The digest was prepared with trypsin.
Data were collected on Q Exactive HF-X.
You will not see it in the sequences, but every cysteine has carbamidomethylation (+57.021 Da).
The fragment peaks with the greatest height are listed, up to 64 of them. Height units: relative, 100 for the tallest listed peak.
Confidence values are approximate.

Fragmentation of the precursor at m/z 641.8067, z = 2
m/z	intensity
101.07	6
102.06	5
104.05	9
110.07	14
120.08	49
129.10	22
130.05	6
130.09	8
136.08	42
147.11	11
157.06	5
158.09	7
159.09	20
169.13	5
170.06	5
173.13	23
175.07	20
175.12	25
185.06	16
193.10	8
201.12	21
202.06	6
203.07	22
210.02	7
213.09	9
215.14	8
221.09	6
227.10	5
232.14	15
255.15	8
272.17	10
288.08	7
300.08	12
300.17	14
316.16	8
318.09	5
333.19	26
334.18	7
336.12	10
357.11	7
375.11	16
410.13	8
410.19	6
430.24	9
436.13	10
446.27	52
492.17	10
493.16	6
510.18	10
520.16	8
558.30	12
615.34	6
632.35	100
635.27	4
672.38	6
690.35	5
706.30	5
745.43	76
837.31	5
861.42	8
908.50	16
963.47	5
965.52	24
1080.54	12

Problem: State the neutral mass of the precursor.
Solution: Evaluating 2 × (m/z − 1.00728) gives 1281.599 Da.

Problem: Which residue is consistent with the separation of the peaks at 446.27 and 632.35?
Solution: The gap is 186.08, which matches tryptophan (W), residue mass 186.08.

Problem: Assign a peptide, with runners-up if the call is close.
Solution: DSDGYLWITGR - almost certain

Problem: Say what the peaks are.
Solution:
y5: 632.35
y6: 745.43
y4: 446.27
imm Y: 136.08
y3: 333.19
y1: 175.12
y8: 965.52
b2: 203.07
imm W: 159.09
a2: 175.07
b2-H2O: 185.06
b4: 375.11
y7: 908.50
y2: 232.14
internal LW: 300.17
b3-H2O: 300.08
y9: 1080.54
internal DGY: 336.12
internal LW-CO: 272.17
internal IT: 215.14
internal GY-CO: 193.10
y3-NH3: 316.16
b5-H2O: 520.16
b4-H2O: 357.11
y1-NH3: 158.09
internal GYL: 334.18
internal GY: 221.09
b3: 318.09